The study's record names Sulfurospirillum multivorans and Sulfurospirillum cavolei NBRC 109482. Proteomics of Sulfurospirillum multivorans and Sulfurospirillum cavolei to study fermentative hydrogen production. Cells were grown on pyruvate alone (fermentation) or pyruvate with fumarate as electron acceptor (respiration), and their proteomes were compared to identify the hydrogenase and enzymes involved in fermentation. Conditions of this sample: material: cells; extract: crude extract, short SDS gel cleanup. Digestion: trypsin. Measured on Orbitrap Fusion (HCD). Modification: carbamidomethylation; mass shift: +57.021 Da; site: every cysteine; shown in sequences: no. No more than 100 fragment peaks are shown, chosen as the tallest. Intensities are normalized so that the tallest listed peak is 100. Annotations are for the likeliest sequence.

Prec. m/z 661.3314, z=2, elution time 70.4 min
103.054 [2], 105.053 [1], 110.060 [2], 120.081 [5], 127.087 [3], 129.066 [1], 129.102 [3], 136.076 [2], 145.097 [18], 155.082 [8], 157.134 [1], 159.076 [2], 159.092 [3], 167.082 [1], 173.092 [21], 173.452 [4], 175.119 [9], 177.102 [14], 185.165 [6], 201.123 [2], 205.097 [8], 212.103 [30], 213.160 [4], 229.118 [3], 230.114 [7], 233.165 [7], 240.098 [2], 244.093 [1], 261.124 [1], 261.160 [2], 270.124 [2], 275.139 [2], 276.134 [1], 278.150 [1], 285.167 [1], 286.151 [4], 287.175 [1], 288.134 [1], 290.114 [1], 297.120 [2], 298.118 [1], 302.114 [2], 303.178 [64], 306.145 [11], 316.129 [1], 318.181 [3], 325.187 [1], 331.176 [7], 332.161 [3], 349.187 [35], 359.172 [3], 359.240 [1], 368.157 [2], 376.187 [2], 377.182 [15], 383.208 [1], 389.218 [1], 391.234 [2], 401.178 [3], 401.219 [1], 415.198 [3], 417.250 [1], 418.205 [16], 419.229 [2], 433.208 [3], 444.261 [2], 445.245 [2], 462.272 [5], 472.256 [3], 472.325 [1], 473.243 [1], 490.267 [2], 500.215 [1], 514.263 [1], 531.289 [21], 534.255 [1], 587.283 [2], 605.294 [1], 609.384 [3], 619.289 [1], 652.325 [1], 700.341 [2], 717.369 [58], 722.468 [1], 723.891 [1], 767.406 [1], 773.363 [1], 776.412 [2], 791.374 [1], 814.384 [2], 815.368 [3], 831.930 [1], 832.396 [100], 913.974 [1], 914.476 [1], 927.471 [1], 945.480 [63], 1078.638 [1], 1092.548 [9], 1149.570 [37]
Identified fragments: y1 175.119, y2 303.178, y3 418.205, y4 531.289, y5 717.369, y6 832.396, y7 945.480, y7²⁺ 473.243, y8 1092.548, y9 1149.570, b2 173.092, b3 230.114, b4 377.182, b5 490.267, b6 605.294, b7 791.374, y2-H2O 285.167, y2-NH3 286.151, y3-NH3 401.178, y4-NH3 514.263, y5-NH3 700.341, y6-H2O 814.384, y6-NH3 815.368, y7-H2O 927.471, b2-H2O 155.082, b3-H2O 212.103, b4-H2O 359.172, b5-H2O 472.256, b6-H2O 587.283, b7-H2O 773.363, a2 145.097, a4 349.187, a5 462.272, parent-H2O²⁺ 652.325, TG internal 159.076, GF-CO internal 177.102, ID-CO internal 201.123, GF internal 205.097, ID internal 229.118, FI-CO internal 233.165, DQ internal 244.093, FI internal 261.160, TGF-H2O internal 288.134, DW internal 302.114, TGF internal 306.145, GFI internal 318.181, FID internal 376.187, IDW internal 415.198, TGFI internal 419.229, GFID internal 433.208, imm F 120.081, imm W 159.092
Peptide call: ATGFIDWLDQR [confident]
Modifications: none
Calculated monoisotopic mass: 1320.6463 Da
Mass error: +1.5 ppm
Explained intensity: 87%
Bond coverage: 9 of 10
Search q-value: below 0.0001
Protein match: Ubiquinol--cytochrome c reductase, cytochrome B subunit (SMUL_2522, A0AA86E3F6)
Organism: Sulfurospirillum multivorans
Measured neutral mass: 1320.648 Da
Order not fixed by the main ion series: A1-T2